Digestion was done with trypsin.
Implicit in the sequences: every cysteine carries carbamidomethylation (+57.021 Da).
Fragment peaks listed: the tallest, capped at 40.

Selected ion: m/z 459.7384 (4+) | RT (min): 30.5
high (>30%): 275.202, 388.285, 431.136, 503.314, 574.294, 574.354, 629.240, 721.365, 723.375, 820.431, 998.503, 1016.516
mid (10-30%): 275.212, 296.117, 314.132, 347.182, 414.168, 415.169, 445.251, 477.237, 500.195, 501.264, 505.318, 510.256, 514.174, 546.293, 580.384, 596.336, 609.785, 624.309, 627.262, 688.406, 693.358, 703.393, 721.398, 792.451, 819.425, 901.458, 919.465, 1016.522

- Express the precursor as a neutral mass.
  Subtract 1.00728 from the m/z and multiply the result by 4: 1834.924 Da.

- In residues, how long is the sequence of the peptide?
  Number of residues: 16.

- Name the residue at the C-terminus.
  The residue is lysine (K).

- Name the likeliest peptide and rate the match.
  PPLHEFVPTDEADIKK (prob. 99%)

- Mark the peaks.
  275.202 (y2) | 314.132 (PTD internal) | 388.285 (y3) | 431.136 (DEAD internal) | 445.251 (b4) | 503.314 (y4) | 510.256 (y13+++) | 574.294 (b5) | 574.354 (y5) | 624.309 (PLHEF internal) | 629.240 (PTDEAD internal) | 703.393 (y6) | 721.365 (b6) | 723.375 (PLHEFV internal) | 820.431 (b7) | 901.458 (y8-H2O) | 919.465 (y8) | 998.503 (y9-H2O) | 1016.522 (y9)

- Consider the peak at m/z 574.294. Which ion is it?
  The ion b5 gives the peak at m/z 574.294; it corresponds to the first 5 residues (PPLHE), charge 1+.

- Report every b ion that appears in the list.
  b4, b5, b6 and b7.

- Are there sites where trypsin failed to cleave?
  Missed after K15; count 1.